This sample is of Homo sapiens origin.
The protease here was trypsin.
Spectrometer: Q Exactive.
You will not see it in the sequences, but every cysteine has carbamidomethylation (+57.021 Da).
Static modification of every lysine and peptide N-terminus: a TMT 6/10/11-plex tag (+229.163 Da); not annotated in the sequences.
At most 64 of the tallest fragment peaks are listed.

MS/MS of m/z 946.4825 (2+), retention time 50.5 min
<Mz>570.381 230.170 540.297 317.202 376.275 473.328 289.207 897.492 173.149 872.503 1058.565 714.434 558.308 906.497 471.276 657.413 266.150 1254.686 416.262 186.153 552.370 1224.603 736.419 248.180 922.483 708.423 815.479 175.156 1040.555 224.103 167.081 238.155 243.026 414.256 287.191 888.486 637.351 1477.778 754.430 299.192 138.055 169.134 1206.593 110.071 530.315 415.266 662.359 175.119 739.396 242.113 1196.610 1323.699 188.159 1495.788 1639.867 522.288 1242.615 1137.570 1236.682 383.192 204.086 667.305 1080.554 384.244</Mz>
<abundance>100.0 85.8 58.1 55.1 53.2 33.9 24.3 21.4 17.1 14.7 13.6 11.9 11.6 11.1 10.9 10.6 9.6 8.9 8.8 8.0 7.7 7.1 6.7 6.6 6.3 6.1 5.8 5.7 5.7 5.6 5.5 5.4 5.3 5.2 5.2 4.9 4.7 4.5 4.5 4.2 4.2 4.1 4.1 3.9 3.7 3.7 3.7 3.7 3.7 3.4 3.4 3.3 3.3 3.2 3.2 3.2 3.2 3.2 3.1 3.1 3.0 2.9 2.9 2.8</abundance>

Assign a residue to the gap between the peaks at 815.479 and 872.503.
Between the peaks lies a gap of 57.024, matching glycine (G), for which the residue mass is 57.021.

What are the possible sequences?
SPGS(+79.97)PVGEGTGSPPK
Match confidence: 0.99

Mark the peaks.
mz,ion
376.275,y1 +K
473.328,y2 +P
570.381,y3 +P
657.413,y4 +S
714.434,y5 +G
815.479,y6 +T
872.503,y7 +G
1058.565,y9 +GE
1254.686,y11 +PV
317.202,b1 +S
414.256,b2 +P
471.276,b3 +G
552.370,y3-H2O
1040.555,y9-H2O
1236.682,y11-H2O
1323.699,y12-H3PO4
662.359,y12-H3PO4²⁺
1477.778,y14-H3PO4
739.396,y14-H3PO4²⁺
540.297,b4-H3PO4
637.351,b5-H3PO4
736.419,b6-H3PO4
922.483,b8-H3PO4
1080.554,b10-H3PO4
1137.570,b11-H3PO4
1224.603,b12-H3PO4
289.207,a1
897.492,parent-H3PO4²⁺
224.103,internal-GSP-H2O
242.113,internal-GSP
383.192,internal-PVGE
230.170,whole tag

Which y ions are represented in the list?
y1, y2, y3, y4, y5, y6, y7, y9 and y11.

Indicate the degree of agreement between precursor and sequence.
The error is +0.6 ppm relative to the theoretical m/z of 946.4820.

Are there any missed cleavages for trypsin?
None.

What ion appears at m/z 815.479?
m/z 815.479 is assigned as y6, that is, the last 6 residues (TGSPPK), charge 1+.